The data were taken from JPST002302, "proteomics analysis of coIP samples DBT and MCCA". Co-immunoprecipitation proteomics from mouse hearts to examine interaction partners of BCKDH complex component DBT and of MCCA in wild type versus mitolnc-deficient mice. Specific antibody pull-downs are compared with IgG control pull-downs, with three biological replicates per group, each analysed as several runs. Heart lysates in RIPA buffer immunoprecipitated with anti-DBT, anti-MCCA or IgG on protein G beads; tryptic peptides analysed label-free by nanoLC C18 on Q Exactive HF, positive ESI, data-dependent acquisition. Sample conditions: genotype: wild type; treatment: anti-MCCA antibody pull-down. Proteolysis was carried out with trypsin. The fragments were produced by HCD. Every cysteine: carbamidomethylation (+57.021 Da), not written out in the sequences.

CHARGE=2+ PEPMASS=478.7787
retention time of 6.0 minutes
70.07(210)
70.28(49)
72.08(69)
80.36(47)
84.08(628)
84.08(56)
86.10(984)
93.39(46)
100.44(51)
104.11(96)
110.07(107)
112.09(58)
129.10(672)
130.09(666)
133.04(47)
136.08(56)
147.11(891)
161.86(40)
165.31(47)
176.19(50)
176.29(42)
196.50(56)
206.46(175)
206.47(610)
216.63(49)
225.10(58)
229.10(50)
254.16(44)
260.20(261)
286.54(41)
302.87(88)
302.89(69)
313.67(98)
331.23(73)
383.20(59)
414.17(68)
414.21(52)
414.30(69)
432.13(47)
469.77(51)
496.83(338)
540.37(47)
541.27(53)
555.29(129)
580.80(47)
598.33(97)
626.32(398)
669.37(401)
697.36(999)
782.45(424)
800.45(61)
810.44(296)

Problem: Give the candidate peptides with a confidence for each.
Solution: RPETAAALK
Confidence: 0.99
Other contenders: none close

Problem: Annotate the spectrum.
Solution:
697.36  b7
86.10  immonium L/I
147.11  y1
129.10  y1-H2O
130.09  y1-NH3
84.08  immonium K-NH3
782.45  a8
669.37  a7
626.32  b6
810.44  b8
260.20  y2
70.07  immonium P
555.29  b5
313.67  b6 2+
598.33  a6
331.23  y3
800.45  y8
383.20  b3
112.09  immonium R-NH3
469.77  precursor-H2O 2+
254.16  b2

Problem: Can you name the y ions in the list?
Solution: y1, y2, y3 and y8.

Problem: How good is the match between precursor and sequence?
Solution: That is an error of -2.3 ppm, since the calculated m/z is 478.7798.

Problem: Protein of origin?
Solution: Small ribosomal subunit protein bS6m (Mrps6, P58064), residues 15 to 23 (not unique: other genes encoding it, 1).

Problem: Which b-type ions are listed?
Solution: b2, b3, b5, b6, b7 and b8.